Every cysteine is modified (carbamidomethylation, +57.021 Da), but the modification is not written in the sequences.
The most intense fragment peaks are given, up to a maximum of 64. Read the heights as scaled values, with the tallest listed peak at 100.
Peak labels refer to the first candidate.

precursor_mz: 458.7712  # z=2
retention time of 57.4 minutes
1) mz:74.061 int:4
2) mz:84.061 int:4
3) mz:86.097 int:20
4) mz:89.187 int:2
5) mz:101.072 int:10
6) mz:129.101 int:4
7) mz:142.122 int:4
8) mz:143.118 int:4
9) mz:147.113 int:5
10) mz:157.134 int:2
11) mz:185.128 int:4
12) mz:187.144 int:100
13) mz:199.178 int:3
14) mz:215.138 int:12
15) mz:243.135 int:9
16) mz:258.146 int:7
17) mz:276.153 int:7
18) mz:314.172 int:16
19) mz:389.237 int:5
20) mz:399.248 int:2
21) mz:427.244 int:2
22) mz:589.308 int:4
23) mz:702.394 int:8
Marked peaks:
mz,ion
147.11,y1
276.15,y2
389.24,y3
589.31,y5
702.39,y6
215.14,b2
129.10,y1-18
258.15,y2-18
399.25,y7-18^2
74.06,a1
187.14,a2
157.13,int. AL-28
185.13,int. AL
86.10,Imm-L/I
Top candidate: TIIEALEK (very high, 99%)
Calculated mass: 915.5277 Da; Bonds covered: 5 of 7; Protein: Pyridine nucleotide-disulphide oxidoreductase (SP_0741, A0A0H2UPF6); Protein's organism: Streptococcus pneumoniae; Observed mass: 915.528 Da

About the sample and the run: The sample was obtained from Streptococcus pneumoniae TIGR4. Purified 70S ribosomes were lysed in LDS buffer with nuclease. 20 µg of protein was run partway into a 10% Bis-Tris gel and Coomassie stained. Each lane was cut into three slices and digested with trypsin. LC-MS/MS on a Q Exactive HF. Recorded for this sample: strain: TIGR4; material: purified 70S ribosome; extract: in-gel trypsin digest, three gel slices. Proteins were proteolysed with trypsin. Measurements were performed with Q Exactive HF as the instrument.